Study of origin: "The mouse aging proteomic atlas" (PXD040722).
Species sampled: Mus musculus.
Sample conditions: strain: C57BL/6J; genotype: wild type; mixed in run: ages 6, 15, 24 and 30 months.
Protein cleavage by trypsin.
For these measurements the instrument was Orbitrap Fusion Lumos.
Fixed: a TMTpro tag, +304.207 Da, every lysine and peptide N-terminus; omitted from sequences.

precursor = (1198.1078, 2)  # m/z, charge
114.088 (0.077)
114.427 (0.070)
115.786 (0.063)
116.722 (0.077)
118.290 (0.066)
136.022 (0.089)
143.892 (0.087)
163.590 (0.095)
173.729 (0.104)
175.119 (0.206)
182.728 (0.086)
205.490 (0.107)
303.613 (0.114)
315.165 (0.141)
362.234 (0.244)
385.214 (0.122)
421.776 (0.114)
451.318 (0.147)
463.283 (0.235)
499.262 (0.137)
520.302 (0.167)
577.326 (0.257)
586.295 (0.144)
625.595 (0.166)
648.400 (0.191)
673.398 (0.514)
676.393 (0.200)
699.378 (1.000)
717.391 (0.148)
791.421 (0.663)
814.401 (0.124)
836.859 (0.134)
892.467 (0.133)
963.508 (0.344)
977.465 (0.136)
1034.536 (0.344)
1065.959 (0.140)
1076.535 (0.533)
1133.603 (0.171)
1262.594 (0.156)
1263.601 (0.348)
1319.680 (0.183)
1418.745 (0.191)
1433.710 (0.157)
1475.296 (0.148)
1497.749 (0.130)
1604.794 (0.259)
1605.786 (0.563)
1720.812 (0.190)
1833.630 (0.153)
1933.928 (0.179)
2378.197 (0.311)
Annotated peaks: 175.119 y1 | 385.214 y3 | 499.262 y4 | 586.295 y5 | 699.378 y6 | 814.401 y7 | 977.465 y8 | 1076.535 y9 | 1262.594 y11 | 1604.794 y15 | 362.234 b1 | 463.283 b2 | 520.302 b3 | 577.326 b4 | 676.393 b5 | 791.421 b6 | 892.467 b7 | 963.508 b8 | 1034.536 b9 | 1133.603 b10 | 1319.680 b12 | 1418.745 b13 | 648.400 a5 | 315.165 int(ISN)
Likeliest peptide: GTGGVDTAAVADVYDISNID(-18.01)R, fairly high, 85%; else anything else, very low, 15%
Modifications: dehydration on D20 | Monoisotopic mass: 2394.1988 Da | Share of listed intensity explained: 58% | Bond coverage: 18 of 20 | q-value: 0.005 | Protein's organism: Mus musculus | Order taken from the database: A11-D12, I19-D20